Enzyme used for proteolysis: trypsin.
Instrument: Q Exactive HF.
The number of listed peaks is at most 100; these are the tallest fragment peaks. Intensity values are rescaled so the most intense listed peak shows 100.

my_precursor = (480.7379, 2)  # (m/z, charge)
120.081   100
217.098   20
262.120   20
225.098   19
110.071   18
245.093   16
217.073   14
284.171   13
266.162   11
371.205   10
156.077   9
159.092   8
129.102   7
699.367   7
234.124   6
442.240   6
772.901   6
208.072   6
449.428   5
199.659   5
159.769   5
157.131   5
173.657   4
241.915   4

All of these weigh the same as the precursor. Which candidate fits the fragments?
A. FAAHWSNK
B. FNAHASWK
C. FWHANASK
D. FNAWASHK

Option D, FNAWASHK.

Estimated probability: 98%
Marked peaks: y2 284.171, y3 371.205, y4 442.240, y6 699.367, b2 262.120, y1-H2O 129.102, y2-H2O 266.162, b2-NH3 245.093, a2 234.124, int SH 225.098, immonium H 110.071, immonium F 120.081, immonium W 159.092